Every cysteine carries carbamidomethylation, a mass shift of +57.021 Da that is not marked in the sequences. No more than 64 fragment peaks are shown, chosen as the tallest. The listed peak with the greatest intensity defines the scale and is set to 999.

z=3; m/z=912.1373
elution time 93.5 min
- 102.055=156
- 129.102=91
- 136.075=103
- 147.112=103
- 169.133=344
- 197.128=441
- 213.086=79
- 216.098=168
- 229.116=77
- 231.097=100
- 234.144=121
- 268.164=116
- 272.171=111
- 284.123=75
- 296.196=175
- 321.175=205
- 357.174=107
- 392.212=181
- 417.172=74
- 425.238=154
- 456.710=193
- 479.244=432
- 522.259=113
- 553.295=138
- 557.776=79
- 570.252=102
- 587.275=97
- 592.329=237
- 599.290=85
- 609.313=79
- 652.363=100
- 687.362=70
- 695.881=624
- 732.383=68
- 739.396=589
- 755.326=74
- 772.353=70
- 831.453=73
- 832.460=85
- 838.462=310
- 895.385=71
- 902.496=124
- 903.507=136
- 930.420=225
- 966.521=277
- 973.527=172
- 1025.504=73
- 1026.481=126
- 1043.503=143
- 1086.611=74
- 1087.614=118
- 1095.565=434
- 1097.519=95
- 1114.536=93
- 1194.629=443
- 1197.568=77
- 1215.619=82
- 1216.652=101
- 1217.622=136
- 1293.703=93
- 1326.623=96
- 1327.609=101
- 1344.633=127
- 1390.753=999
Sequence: TNNSGLGQSALATEPVVEQVFLSASSK
How sure: 99%
Alternatives: -
Formula: C117H192N32O43; Theoretical neutral mass: 2733.3821 Da; Explained intensity: 79%; Measured neutral mass: 2733.390 Da
Labelled peaks: 147.112 [y1] | 234.144 [y2] | 321.175 [y3] | 392.212 [y4] | 479.244 [y5] | 592.329 [y6] | 739.396 [y7] | 838.462 [y8] | 966.521 [y9] | 1095.565 [y10] | 1194.629 [y11] | 1293.703 [y12] | 1390.753 [y13] | 695.881 [y13^2] | 216.098 [b2] | 417.172 [b4] | 587.275 [b6] | 772.353 [b8] | 930.420 [b10] | 1043.503 [b11] | 1114.536 [b12] | 1344.633 [b14] | 129.102 [y1-18] | 687.362 [y13-17^2] | 570.252 [b6-17] | 755.326 [b8-17] | 1025.504 [b11-18] | 1026.481 [b11-17] | 1097.519 [b12-17] | 1326.623 [b14-18] | 1327.609 [b14-17] | 169.133 [int. PV-28] | 197.128 [int. PV] | 213.086 [int. TE-18] | 229.116 [int. VE] | 231.097 [int. TE] | 296.196 [int. PVV] | 357.174 [int. VEQ] | 425.238 [int. EPVV] | 553.295 [int. PVVEQ] | 652.363 [int. PVVEQV] | 102.055 [imm E]

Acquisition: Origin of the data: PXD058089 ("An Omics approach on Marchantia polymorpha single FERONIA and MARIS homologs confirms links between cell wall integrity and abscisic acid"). The biological source of the sample is Marchantia polymorpha. Conditions of this sample: run type: fraction series; material: thallus with rhizoids; pooled conditions: Tak-1, Tak-2, Mpfer-1, Mpmri-1; extract: strong cation exchange fractionation; fraction: SCX fraction 6. Protein digestion was performed with trypsin. The measurements used Q Exactive Plus as the mass spectrometer and HCD for fragmentation.